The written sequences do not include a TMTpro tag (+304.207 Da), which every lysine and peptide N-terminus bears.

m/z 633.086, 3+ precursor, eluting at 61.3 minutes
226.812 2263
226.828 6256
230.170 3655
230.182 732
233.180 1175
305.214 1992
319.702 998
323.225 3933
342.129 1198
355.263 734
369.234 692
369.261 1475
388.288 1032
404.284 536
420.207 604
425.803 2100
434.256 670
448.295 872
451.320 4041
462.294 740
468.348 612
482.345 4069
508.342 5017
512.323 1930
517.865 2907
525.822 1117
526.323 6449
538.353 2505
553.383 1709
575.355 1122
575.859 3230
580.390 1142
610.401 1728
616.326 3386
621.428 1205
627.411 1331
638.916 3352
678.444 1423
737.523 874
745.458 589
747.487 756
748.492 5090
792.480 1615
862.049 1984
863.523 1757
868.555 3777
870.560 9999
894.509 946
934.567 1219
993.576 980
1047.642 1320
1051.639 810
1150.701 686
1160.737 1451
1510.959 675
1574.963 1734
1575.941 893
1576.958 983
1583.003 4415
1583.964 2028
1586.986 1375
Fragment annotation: 451.320 [y1 +K] | 508.342 [y2 +G] | 621.428 [y3 +I] | 678.444 [y4 +G] | 792.480 [y5 +N] | 863.523 [y6 +A] | 934.567 [y7 +A] | 1047.642 [y8 +L] | 1160.737 [y9 +I] | 737.523 [b1 +K] | 369.261 [b1++] | 425.803 [b2++ +I] | 482.345 [b3++ +L] | 517.865 [b4++ +A] | 553.383 [b5++ +A] | 610.401 [b6++ +N] | 638.916 [b7++ +G] | 627.411 [parent-NH3+++] | 305.214 [whole tag]
Call: KILAANGIGK [99%]
PTMs: only the fixed ones; Formula: C68[13C]21H156N16[15N]6O21; Theoretical neutral mass: 1896.2342 Da; Intensity explained: 32%; Bond coverage: 9 of 9; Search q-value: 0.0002; Source protein: Protein RecA (recA, P62212); Residues: 332-341; Species: Bdellovibrio bacteriovorus; Residues the ladder does not order: none

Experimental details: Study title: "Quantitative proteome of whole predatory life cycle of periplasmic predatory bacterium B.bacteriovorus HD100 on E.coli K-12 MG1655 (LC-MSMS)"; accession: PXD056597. The sample derives from Bdellovibrio bacteriovorus HD100. Sample details: strain: HD100 and K-12 MG1655; material: cell pellet; genotype: wild type; medium: Ca/HEPES buffer. Digestion of the proteins employed trypsin. Acquired on Orbitrap Fusion Lumos.